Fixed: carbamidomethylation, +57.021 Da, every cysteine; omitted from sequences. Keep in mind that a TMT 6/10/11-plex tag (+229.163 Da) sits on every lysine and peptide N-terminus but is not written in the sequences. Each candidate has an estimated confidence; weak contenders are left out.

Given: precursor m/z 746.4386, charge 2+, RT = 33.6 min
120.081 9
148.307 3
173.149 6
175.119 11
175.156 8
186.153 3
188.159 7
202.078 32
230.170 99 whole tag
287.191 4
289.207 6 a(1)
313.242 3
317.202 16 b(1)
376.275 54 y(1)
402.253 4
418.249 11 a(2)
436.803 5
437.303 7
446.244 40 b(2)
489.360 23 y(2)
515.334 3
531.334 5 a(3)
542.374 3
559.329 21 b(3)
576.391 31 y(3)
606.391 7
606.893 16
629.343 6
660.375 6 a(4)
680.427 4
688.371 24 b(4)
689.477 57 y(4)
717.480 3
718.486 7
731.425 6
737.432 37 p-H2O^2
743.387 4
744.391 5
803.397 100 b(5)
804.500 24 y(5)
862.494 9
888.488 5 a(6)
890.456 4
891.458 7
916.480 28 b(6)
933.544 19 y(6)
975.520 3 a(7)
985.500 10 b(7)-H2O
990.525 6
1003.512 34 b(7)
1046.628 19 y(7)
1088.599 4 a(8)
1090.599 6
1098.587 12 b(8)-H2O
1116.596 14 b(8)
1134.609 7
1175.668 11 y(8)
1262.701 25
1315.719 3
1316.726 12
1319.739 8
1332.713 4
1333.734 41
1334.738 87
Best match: SELEDLSLK (near certain)
Elemental formula: C60[13C]8H116N12[15N]2O22; Explained intensity: 65%

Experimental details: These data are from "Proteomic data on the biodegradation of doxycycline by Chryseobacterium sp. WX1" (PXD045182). Taxonomy: Chryseobacterium sp. P567. Experimental condition: strain: WX1; material: cells; time: 24 h; medium: doxycycline degradation medium. Enzymatic digestion was performed using trypsin. Mass spectrometer: Orbitrap Exploris 480. Fragmentation method: HCD.